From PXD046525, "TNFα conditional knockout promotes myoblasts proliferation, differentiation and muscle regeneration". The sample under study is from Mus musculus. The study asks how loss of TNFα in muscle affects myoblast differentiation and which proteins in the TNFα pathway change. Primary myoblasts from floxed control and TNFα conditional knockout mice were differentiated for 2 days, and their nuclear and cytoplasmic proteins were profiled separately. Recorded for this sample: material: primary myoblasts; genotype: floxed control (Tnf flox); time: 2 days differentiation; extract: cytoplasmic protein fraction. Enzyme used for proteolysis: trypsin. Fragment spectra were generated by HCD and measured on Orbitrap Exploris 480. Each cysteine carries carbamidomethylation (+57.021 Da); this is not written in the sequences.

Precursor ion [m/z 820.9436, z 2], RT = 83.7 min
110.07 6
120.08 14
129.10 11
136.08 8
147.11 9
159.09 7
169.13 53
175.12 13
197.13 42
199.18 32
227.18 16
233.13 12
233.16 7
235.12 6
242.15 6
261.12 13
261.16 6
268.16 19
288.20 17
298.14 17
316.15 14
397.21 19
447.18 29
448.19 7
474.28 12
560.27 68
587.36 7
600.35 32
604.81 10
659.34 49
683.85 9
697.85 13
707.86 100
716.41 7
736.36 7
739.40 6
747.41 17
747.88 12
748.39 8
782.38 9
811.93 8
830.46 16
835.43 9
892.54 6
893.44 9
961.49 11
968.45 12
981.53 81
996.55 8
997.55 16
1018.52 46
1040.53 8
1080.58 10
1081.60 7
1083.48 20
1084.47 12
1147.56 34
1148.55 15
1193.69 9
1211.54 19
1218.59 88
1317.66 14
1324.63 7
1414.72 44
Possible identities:
- LIPVAEGMNEIWLR (confidence 0.99)
Elemental formula: C75H121N19O20S | Theoretical neutral mass: 1639.8756 Da | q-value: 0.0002 | Protein: Fermitin family homolog 2 (Fermt2, Q8CIB5) | Position in protein: 444-457 | Organism: Mus musculus | Neutral mass: 1639.873 Da | Cleavage: one end was not made by the enzyme | Order not fixed by the main ion series: none
What each peak is:
175.12  y1
288.20  y2
474.28  y3
587.36  y4
716.41  y5
830.46  y6
961.49  y7
1018.52  y8
1147.56  y9
1218.59  y10
1317.66  y11
659.34  y11++
1414.72  y12
707.86  y12++
227.18  b2
199.18  a2
169.13  internal PV-CO
197.13  internal PV
268.16  internal PVA
397.21  internal PVAE
159.09  Imm-W